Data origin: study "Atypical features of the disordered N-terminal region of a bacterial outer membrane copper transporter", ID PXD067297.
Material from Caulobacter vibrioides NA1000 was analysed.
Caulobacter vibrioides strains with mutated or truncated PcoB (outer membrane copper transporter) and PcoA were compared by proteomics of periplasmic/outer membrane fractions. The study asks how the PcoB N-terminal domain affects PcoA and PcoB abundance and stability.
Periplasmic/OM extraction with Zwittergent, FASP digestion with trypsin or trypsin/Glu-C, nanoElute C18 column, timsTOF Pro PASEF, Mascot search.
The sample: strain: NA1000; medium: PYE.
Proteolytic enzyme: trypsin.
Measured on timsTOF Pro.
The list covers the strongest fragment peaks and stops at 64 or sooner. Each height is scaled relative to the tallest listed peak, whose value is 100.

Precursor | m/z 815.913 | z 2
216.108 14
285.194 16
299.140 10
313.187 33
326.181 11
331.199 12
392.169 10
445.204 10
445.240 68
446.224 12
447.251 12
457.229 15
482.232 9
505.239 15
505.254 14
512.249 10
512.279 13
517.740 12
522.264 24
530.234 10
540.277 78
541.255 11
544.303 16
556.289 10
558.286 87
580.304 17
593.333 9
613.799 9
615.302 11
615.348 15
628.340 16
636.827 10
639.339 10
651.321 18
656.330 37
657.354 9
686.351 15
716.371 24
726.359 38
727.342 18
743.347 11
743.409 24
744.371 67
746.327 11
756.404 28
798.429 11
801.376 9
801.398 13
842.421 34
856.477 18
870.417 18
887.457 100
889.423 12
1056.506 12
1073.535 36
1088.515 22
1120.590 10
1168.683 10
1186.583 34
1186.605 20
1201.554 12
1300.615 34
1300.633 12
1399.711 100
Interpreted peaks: y3 +VVN = 331.199 | y5 +GG = 445.240 | y6 +V = 544.303 | y7 +A = 615.348 | y8 +Q = 743.409 | y10 +GS = 887.457 | y11 +W = 1073.535 | y12 +L = 1186.605 | b5 = 445.204 | b6 +L = 558.286 | b7 +W = 744.371 | b8 +G = 801.398 | b12 = 1186.583 | b14 +GG = 1300.633 | b15 +V = 1399.711 | y3-H2O = 313.187 | y11-NH3 = 1056.506 | b6-H2O = 540.277 | b6-NH3 = 541.255 | b7-H2O = 726.359 | b7-NH3 = 727.342 | b9-H2O = 870.417 | a7 = 716.371
Likeliest peptide: GAQSTLWGSQAVGGVVN [confident, 99%]
Monoisotopic mass: 1629.8111 Da | Explained intensity: 58% | Bonds covered: 10 of 16 | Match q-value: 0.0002 | Source protein: Vitamin B12 receptor (CCNA_01826, A0A0H3C7I0) | Protein positions: 149-165 | Organism: Caulobacter vibrioides | Peptide ends: one end was not made by the enzyme